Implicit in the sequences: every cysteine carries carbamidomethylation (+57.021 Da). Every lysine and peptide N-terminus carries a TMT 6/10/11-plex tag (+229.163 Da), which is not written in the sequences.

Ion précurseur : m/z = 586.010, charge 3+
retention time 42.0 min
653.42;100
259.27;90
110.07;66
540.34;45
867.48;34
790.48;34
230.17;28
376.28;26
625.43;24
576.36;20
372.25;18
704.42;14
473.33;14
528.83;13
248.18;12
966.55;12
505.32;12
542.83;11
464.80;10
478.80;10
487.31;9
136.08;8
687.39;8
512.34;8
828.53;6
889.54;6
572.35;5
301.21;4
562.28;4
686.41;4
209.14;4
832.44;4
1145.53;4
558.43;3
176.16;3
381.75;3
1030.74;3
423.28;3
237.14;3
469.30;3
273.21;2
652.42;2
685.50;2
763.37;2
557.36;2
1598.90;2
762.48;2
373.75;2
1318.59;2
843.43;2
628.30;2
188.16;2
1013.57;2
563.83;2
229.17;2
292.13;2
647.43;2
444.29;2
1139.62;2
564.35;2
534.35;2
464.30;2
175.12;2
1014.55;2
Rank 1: AAPALHVYQAEK
Reliability: almost certain, 99%
Mods: only the fixed ones
Monoisotopic mass: 1755.0085 Da
Intensity explained: 68%
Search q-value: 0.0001
From protein: Thiamine pyrophosphokinase (thiN, O34664)
Taxon: Bacillus subtilis
Observed mass: 1755.008 Da
Peak labels: 110.07 is imm. H, 136.08 is imm. Y, 209.14 is internal HV-CO, 230.17 is intact tag, 237.14 is internal HV, 273.21 is a1, 292.13 is internal YQ, 301.21 is b1, 372.25 is b2, 376.28 is y1, 469.30 is b3, 487.31 is y2-H2O, 505.32 is y2, 512.34 is a4, 540.34 is b4, 576.36 is y3, 625.43 is a5, 653.42 is b5, 686.41 is y4-H2O, 687.39 is y4-NH3, 704.42 is y4, 762.48 is a6, 790.48 is b6, 867.48 is y5, 889.54 is b7, 966.55 is y6

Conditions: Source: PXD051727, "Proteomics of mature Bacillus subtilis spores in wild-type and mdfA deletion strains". Taxon: Bacillus subtilis PY79. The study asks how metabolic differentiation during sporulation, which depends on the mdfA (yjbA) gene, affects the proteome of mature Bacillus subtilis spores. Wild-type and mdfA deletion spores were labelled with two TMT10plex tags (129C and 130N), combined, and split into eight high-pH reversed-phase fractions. Experimental condition: strain: PY79; material: mature spores; extract: high pH reversed-phase peptide fraction; fraction: 4. Proteins were cut into peptides with trypsin. The instrument used was Orbitrap Fusion.